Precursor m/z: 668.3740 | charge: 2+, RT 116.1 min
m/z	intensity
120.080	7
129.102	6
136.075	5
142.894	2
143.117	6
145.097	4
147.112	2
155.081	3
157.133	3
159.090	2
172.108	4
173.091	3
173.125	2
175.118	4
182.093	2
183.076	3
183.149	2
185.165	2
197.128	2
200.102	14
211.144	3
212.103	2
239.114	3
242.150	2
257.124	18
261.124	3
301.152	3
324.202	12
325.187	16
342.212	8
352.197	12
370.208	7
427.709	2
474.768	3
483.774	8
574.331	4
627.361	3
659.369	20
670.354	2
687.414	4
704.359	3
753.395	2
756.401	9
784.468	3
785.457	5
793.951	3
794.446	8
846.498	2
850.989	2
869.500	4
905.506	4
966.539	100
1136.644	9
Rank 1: QAGIPLTFYGIR, secure
Calculated monoisotopic mass: 1334.7347 Da
Cleavages seen: 5 of 11
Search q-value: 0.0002
Protein match: Nicotinate phosphoribosyltransferase (ABID13_001016, A0AA41K7C9)
Residues: 251-262
Precursor neutral mass: 1334.733 Da
Peak labels:
mz,ion
120.08,F immonium
136.08,Y immonium
172.11,a2
175.12,y1
182.09,b2-H2O
183.08,b2-NH3
183.15,int. IP-CO
200.10,b2
211.14,int. IP
239.11,b3-H2O
242.15,int. AGI
257.12,b3
342.21,a4
352.20,b4-H2O
370.21,b4
474.77,y8-H2O++
483.77,y8++
659.37,precursor-H2O++
756.40,y6
966.54,y8
1136.64,y10

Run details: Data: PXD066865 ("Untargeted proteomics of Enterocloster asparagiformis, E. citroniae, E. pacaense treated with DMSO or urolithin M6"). Peptides were generated by digestion with trypsin. The instrument used was Orbitrap Fusion.